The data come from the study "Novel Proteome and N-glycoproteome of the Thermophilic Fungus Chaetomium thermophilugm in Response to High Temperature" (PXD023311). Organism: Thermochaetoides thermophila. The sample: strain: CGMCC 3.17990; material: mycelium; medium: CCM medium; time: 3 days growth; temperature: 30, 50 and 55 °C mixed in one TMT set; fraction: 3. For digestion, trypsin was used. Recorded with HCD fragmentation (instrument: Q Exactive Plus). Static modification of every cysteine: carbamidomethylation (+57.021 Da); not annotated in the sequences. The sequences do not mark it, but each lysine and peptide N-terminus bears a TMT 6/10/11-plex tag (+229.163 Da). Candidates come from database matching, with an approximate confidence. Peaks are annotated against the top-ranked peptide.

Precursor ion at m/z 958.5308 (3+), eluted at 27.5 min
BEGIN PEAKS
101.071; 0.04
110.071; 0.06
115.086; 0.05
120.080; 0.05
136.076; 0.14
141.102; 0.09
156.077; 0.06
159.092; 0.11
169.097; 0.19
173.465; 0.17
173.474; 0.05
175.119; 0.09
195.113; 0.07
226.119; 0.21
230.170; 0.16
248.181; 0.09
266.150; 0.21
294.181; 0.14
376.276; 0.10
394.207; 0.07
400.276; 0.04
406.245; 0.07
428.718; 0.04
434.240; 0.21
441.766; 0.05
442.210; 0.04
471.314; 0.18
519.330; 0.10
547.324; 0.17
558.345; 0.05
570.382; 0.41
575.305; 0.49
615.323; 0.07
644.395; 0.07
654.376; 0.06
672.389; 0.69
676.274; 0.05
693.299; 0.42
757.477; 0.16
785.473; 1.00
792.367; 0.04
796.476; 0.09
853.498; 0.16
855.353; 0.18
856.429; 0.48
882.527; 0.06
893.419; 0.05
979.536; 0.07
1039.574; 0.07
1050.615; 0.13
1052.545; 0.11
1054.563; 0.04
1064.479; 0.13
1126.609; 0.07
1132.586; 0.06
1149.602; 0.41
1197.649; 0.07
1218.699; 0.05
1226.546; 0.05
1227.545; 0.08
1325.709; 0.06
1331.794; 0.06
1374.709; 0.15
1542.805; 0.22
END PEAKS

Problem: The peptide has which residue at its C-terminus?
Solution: Arginine, R.

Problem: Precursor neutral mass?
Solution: Taking the proton mass 1.00728 off the m/z and then multiplying by 3 gives 2872.571 Da.

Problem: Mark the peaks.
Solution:
* 175.119 = y1
* 615.323 = y5
* 856.429 = y8
* 428.718 = y8 2+
* 1052.545 = y10
* 1149.602 = y11
* 575.305 = y11 2+
* 1374.709 = y13
* 1542.805 = y15
* 400.276 = b2
* 471.314 = b3
* 558.345 = b4
* 672.389 = b5
* 785.473 = b6
* 882.527 = b7
* 1050.615 = b9
* 1218.699 = b11
* 1331.794 = b12
* 1132.586 = y11-NH3
* 654.376 = b5-H2O
* 644.395 = a5
* 757.477 = a6
* 141.102 = internal PA-CO
* 169.097 = internal PA
* 195.113 = internal PP
* 226.119 = internal PQ
* 266.150 = internal PPA
* 294.181 = internal PPV
* 394.207 = internal PAPQ
* 434.240 = internal PPAPA
* 547.324 = internal PPAPAI
* 101.071 = Q immonium
* 230.170 = intact tag

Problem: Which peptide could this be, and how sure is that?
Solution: VAASNIPPAPAIPAPQPPVPGSPSQQR - near certain, 99%

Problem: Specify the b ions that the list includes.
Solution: b2, b3, b4, b5, b6, b7, b9, b11 and b12.

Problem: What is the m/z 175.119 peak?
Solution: The peak at m/z 175.119 is assigned to y1, which represents the last residue (R), charge 1+.